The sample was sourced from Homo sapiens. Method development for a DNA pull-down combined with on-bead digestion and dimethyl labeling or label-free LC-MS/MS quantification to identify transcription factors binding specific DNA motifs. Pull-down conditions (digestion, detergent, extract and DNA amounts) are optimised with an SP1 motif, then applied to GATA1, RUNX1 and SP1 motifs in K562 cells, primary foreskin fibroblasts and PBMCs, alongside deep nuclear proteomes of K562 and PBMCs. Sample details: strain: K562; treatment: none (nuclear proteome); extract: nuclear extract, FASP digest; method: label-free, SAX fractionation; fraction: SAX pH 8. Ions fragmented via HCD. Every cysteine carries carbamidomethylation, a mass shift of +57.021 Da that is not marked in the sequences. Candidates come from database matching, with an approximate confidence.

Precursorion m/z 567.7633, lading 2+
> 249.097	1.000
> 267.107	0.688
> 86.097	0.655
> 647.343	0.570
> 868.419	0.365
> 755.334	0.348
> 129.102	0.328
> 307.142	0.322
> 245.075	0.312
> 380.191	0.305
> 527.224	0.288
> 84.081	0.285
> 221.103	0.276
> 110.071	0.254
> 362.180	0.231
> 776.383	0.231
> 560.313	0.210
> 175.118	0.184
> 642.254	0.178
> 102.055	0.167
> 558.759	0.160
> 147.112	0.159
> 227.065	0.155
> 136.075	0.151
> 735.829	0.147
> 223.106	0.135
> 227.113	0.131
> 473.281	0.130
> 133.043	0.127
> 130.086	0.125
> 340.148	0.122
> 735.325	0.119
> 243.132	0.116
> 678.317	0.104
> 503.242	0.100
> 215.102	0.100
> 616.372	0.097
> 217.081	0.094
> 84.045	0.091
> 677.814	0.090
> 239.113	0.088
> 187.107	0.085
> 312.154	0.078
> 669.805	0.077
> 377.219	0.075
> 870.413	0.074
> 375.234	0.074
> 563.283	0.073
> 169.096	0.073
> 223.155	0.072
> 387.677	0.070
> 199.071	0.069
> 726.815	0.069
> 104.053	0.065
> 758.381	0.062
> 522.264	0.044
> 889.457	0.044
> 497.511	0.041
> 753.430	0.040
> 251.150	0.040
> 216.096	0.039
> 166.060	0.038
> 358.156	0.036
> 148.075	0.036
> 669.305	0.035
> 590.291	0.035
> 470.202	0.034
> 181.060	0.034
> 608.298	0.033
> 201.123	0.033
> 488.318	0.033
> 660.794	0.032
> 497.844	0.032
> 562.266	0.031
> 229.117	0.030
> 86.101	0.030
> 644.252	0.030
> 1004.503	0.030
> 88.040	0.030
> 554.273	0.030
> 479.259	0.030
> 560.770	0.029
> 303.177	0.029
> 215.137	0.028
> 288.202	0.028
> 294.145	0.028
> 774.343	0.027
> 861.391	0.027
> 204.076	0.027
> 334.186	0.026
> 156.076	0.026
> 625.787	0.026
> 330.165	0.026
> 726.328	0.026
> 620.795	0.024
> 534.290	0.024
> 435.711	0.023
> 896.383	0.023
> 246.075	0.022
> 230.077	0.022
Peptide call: EHILN[+0.9840]GYCK
Posterior probability: 99%
Formula: C49H75N13O16S
Calculated mass: 1133.5175 Da
Matched intensity: 55%
Bond coverage: 8 of 8
Taxon: Homo sapiens
Precursor neutral mass: 1133.512 Da
Order not shown by the fragments: none
Peak identities: 147.112 y1+ | 307.142 y2+ | 470.202 y3+ | 527.224 y4+ | 642.254 y5+ | 755.334 y6+ | 868.419 y7+ | 503.242 y8++ | 267.107 b2+ | 380.191 b3+ | 608.298 b5+ | 129.102 y1-H2O+ | 130.086 y1-NH3+ | 249.097 b2-H2O+ | 362.180 b3-H2O+ | 590.291 b5-H2O+ | 102.055 a1+ | 239.113 a2+ | 558.759 prec-H2O++ | 201.123 internal LN[+0.9840]-CO | 223.155 internal HI-CO | 229.117 internal LN[+0.9840] | 251.150 internal HI | 479.259 internal HILN[+0.9840] | 84.045 Imm-E-H2O | 84.081 Imm-K-NH3 | 86.097 Imm-L/I | 110.071 Imm-H | 133.043 Imm-C(cam) | 136.075 Imm-Y